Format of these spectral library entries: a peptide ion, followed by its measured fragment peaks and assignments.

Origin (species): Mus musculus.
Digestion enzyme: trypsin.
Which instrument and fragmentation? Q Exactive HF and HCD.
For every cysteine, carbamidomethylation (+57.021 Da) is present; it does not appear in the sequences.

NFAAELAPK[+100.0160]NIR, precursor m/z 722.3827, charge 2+
101.071 [81]
102.055 [84] [immonium E]
110.072 [104]
120.081 [567] [immonium F]
129.102 [160]
130.065 [83]
136.076 [85]
143.081 [87] [internal AA]
168.102 [75]
175.087 [86]
175.119 [411] [y1]
184.097 [1000]
201.087 [154] [internal AE]
201.123 [105]
217.098 [167]
219.113 [79] [internal FA]
231.115 [82]
234.124 [921] [a2]
245.092 [165] [b2-NH3]
249.123 [241]
262.118 [949] [b2]
272.124 [105] [internal AAE]
274.118 [177]
300.154 [89]
302.135 [96]
304.683 [91]
315.144 [81] [b3-H2O]
316.128 [192] [b3-NH3]
330.166 [114]
333.155 [837] [b3]
357.177 [105]
358.163 [103]
360.154 [109]
375.196 [138]
385.212 [78]
387.164 [73] [b4-NH3]
404.191 [161] [b4]
411.187 [80]
458.271 [75]
504.240 [88]
533.237 [93] [b5]
560.233 [78]
623.309 [74]
627.393 [138]
632.299 [125]
698.429 [107]
727.409 [782] [y5]
760.355 [162]
798.446 [565] [y6]
831.393 [364]
832.386 [132]
911.533 [346] [y7]
930.543 [317]
931.487 [83]
938.455 [88]
1011.589 [78]
1040.569 [216] [y8]
1041.559 [105]
1058.519 [85]
1085.529 [82]
1111.606 [351] [y9]
1112.627 [149]
1182.651 [234] [y10]
1183.636 [107]
Probability: 99%

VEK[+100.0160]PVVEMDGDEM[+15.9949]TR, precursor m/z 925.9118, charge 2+
103.048 [24]
129.102 [59]
169.134 [154]
171.113 [14]
175.119 [60] [y1]
183.113 [23]
184.097 [1000]
197.129 [155]
201.124 [161] [a2]
228.134 [24]
229.118 [137] [b2]
246.145 [149]
276.166 [17] [y2]
284.134 [13]
285.158 [17]
294.144 [14]
296.197 [78] [internal PVV]
298.177 [14]
303.178 [228]
304.704 [14]
308.162 [14]
322.140 [18]
326.172 [19]
339.203 [18]
340.151 [83]
343.160 [17]
358.161 [63]
359.206 [14] [y3-CH4SO]
368.146 [41]
386.156 [25]
421.210 [20]
423.202 [19] [y3]
425.240 [134] [internal K[+100.0160]PV]
429.234 [15] [a3]
439.219 [91] [b3-H2O]
457.230 [344] [b3]
483.210 [16]
488.245 [46] [y4-CH4SO]
524.309 [36] [internal K[+100.0160]PVV]
552.245 [58] [y4]
568.280 [17]
653.349 [32] [b5]
660.296 [80] [y6-CH4SO]
697.802 [35] [y12++]
724.294 [113] [y6]
775.319 [20] [y7-CH4SO]
811.856 [37] [y13++]
839.319 [48] [y7]
906.368 [34] [y8-CH4SO]
908.502 [15]
909.466 [24]
910.436 [25]
970.359 [60] [y8]
1017.396 [15]
1035.401 [68] [y9-CH4SO]
1099.406 [82] [y9]
1100.395 [45]
1134.476 [44] [y10-CH4SO]
1198.472 [76] [y10]
1233.533 [14]
1297.529 [18] [y11]
1298.552 [16]
1330.595 [197] [y12-CH4SO]
1394.591 [139] [y12]
Probability: 99%

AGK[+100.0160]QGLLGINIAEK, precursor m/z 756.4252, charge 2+
101.071 [58] [a2]
110.072 [82]
120.081 [54]
129.066 [31] [b2]
129.102 [119] [y1-H2O]
130.086 [41] [y1-NH3]
136.076 [85]
143.118 [29]
145.097 [82]
146.092 [56]
147.112 [89] [y1]
165.069 [113]
173.092 [68]
175.119 [154]
183.113 [47]
184.097 [1000]
200.139 [33]
201.123 [117]
228.097 [32]
228.134 [55]
240.134 [43]
246.145 [40]
258.144 [57] [y2-H2O]
276.157 [54] [y2]
285.155 [43] [internal GIN]
286.138 [75]
288.202 [479]
299.170 [47] [internal QGL]
314.207 [211]
320.125 [45]
337.153 [82]
339.166 [91] [b3-H2O]
342.201 [40]
347.192 [166] [y3]
357.176 [455] [b3]
374.205 [47]
376.152 [61]
398.242 [51] [internal LGIN]
403.231 [52]
414.200 [49] [internal GK[+100.0160]Q]
452.253 [42]
457.229 [35]
460.277 [58] [y4]
485.235 [39] [b4]
513.245 [32]
524.247 [36] [b5-H2O]
548.239 [29]
573.335 [160]
574.323 [143] [y5]
686.421 [80]
687.413 [48] [y6]
700.435 [32]
744.426 [208] [y7]
800.462 [141]
829.480 [77]
857.509 [145] [y8]
928.537 [29]
963.527 [156]
970.587 [31] [y9]
1027.619 [164] [y10]
1138.651 [66] [y11-NH3]
1155.674 [50] [y11]
1171.629 [102]
1191.639 [55]
Probability: 99%